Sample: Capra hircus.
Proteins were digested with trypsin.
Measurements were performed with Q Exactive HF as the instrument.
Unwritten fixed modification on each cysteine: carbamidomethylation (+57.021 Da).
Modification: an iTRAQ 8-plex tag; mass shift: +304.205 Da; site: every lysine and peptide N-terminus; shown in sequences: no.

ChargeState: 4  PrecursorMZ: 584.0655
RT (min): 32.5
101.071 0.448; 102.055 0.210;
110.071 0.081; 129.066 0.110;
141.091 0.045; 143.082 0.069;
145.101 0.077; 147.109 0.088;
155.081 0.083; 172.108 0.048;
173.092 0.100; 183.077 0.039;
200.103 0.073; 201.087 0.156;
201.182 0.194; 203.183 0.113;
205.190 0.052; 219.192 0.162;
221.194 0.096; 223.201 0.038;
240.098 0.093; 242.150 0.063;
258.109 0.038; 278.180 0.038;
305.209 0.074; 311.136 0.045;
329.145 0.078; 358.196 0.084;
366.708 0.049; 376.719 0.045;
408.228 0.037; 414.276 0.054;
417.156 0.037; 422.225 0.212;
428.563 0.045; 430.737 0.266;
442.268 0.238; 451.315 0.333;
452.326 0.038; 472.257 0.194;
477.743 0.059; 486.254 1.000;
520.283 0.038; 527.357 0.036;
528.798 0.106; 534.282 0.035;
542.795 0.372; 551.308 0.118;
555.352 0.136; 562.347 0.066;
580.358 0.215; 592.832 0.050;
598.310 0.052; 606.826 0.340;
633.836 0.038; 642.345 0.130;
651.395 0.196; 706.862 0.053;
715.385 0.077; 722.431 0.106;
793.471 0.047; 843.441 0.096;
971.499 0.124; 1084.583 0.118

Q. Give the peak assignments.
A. 486.254: b5^2; 101.071: imm Q; 542.795: b6^2; 606.826: b7^2; 451.315: y1; 442.268: b1; 580.358: y2; 422.225: b4^2; 102.055: imm E; 651.395: y3; 201.087: int AE; 555.352: b2; 642.345: b8^2; 971.499: b5; 1084.583: b6; 722.431: y4; 173.092: int AE-CO; 843.441: b4; 240.098: int EQ-H2O; 358.196: b3^2; 110.071: imm H; 329.145: int QAE; 715.385: b3; 305.209: cleaved tag; 200.103: int QA; 143.082: int AA; 562.347: y2-H2O; 242.150: int QL; 477.743: b5-NH3^2; 414.276: a1; 706.862: b9^2; 598.310: b7-NH3^2; 172.108: int QA-CO; 793.471: y5; 311.136: int QAE-H2O; 183.077: int AE-H2O; 278.180: b2^2; 258.109: int EQ; 417.156: int CQQ; 527.357: a2; 534.282: b6-NH3^2

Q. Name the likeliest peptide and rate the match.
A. HLCQQLQAEQAAAEK
Estimated probability: 99%
Lower-ranked matches: none close

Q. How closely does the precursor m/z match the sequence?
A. Calculated m/z 584.0677 implies an error of -3.8 ppm.